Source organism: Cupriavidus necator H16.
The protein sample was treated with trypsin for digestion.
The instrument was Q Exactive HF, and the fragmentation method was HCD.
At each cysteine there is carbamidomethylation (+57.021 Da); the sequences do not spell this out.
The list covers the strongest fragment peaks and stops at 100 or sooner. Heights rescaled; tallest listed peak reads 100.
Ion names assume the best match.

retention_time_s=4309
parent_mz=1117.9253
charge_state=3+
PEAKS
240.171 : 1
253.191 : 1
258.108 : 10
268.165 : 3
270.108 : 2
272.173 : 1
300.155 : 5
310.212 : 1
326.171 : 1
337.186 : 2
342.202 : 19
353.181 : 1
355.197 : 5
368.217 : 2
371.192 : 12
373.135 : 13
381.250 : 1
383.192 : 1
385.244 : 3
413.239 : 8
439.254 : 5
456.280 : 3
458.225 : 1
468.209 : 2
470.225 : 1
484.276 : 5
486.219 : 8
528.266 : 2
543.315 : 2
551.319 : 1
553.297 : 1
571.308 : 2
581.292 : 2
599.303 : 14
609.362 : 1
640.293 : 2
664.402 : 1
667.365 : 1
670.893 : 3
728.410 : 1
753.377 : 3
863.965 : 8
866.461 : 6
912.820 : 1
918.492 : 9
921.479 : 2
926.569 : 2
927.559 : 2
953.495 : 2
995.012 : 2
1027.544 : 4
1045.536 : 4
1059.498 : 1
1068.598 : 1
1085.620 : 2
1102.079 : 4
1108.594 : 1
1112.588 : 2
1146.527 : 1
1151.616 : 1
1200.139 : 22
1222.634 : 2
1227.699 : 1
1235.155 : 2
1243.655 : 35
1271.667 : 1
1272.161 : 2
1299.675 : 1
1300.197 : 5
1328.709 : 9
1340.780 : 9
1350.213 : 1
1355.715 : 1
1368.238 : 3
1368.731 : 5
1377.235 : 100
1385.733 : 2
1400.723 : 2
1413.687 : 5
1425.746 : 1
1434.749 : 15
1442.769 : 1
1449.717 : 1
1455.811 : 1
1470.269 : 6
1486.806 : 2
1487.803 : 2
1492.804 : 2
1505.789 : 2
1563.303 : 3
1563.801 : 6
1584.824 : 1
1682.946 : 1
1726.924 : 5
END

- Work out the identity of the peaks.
  272.17 y2
728.41 y7
1085.62 y10
543.32 y10^2
1227.70 y12
1340.78 y13
670.89 y13^2
1455.81 y14
1726.92 y17
863.97 y17^2
921.48 y18^2
995.01 y19^2
1045.54 y20^2
1102.08 y21^2
1151.62 y22^2
1200.14 y23^2
1243.66 y24^2
1300.20 y25^2
1328.71 y26^2
1377.24 y27^2
1434.75 y28^2
1470.27 y29^2
1505.79 y30^2
1563.30 y31^2
342.20 b3
413.24 b4
484.28 b5
599.30 b6
753.38 b8
866.46 b9
953.50 b10
1068.60 y10-NH3
1368.24 y27-H2O^2
1368.73 y27-NH3^2
1425.75 y28-H2O^2
581.29 b6-H2O
1492.80 b15-H2O
385.24 a4
456.28 a5
571.31 a6
258.11 int(DAA)
268.17 int(PGI)
270.11 int(DPG)
300.16 int(LDA)
310.21 int(PVL)
355.20 int(PGIS)
371.19 int(LDAA)
373.14 int(DAAD)
383.19 int(DPGI)
551.32 int(PGISPV)
1563.80 y31^2+i

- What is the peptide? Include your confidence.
  LLDAADPGISPVLTFDAAEDIAAPFIATGARPR
Confidence: near certain, 99%
Close rivals: none

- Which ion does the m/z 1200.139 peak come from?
  m/z 1200.139 is due to y23^2, that is, the last 23 residues (PVLTFDAAEDIAAPFIATGARPR), charge 2+.

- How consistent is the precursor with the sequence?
  Taking 1117.9243 as the calculated m/z, the error equals +0.9 ppm.

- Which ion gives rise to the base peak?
  The peak at m/z 1377.235 comes from y27^2, that is, the last 27 residues (PGISPVLTFDAAEDIAAPFIATGARPR), charge 2+.

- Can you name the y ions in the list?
  y2, y7, y10, y12, y13, y14, y17, y18, y19, y20, y21, y22, y23, y24, y25, y26, y27, y28, y29, y30 and y31.